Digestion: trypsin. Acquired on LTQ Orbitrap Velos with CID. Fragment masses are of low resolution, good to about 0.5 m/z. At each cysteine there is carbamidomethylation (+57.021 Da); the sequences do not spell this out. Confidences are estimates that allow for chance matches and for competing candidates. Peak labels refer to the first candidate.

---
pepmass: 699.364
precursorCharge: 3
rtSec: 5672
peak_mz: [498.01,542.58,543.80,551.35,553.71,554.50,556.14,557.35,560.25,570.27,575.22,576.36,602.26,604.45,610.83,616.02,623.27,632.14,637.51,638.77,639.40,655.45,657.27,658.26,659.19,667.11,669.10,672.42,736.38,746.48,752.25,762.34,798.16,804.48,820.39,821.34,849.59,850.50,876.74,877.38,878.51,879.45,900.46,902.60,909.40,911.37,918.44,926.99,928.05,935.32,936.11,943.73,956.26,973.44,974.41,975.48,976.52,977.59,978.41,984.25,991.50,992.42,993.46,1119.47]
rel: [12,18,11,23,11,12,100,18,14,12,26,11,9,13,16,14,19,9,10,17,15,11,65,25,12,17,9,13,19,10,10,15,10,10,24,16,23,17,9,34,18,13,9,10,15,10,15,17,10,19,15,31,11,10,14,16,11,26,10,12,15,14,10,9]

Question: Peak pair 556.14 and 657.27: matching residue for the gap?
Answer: The distance between the peaks is 101.13, which fits the residue mass of threonine (T), 101.05.

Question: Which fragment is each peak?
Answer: y4 = 556.14, y5 = 657.27, y7 = 877.38, b8 = 977.59, y5 13C = 658.26, y6 = 820.39, b6 = 736.38, y7 13C = 878.51, y6 13C = 821.34, y8 = 991.50, y9++ = 560.25, b8 13C = 978.41, y9 = 1119.47

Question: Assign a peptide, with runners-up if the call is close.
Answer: LIK(+4)DDFLQQNGYTPYDR(+6)
Confidence: 0.99

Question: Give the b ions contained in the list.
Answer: b6 and b8.

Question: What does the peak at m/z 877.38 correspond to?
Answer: The ion y7 accounts for m/z 877.38: the last 7 residues (GYTPYDR), charge 1+.